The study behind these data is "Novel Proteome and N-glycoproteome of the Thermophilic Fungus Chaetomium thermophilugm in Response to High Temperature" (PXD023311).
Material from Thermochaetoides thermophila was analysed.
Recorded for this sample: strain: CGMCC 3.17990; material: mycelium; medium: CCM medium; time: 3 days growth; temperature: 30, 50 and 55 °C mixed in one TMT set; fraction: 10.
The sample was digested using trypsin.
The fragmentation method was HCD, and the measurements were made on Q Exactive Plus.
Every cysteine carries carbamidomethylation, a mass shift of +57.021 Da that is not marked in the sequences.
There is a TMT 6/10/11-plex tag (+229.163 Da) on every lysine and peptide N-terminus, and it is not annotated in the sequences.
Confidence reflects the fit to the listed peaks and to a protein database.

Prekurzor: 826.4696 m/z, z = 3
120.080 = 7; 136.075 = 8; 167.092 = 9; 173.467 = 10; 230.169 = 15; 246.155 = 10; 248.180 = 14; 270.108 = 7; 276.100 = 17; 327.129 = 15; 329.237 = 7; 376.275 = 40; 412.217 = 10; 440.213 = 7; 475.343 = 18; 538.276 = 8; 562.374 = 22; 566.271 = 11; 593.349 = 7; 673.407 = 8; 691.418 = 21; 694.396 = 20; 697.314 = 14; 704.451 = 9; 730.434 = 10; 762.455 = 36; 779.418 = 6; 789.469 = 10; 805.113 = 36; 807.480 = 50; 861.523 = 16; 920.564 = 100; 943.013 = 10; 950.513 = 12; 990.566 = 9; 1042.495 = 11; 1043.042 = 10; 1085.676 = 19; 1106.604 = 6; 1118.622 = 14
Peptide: YTVTLIPGDGIGAEVAESVK
ID confidence: 99%
Modifications: only the fixed ones
Elemental formula: C106[13C]8H187N23[15N]2O35
Calculated monoisotopic mass: 2476.3831 Da
Precursor mass error: +1.6 ppm
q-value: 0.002
Organism: Chaetomium thermophilum
Peak annotations: 136.075 Imm-Y, 230.169 whole tag, 270.108 int(PGD), 327.129 int(PGDG), 376.275 y1, 440.213 int(PGDGI), 475.343 y2, 562.374 y3, 593.349 b3, 673.407 y4-H2O, 691.418 y4, 694.396 b4, 762.455 y5, 779.418 y14 2+, 789.469 b5-H2O, 807.480 b5, 861.523 y6, 920.564 b6, 990.566 y7, 1118.622 y9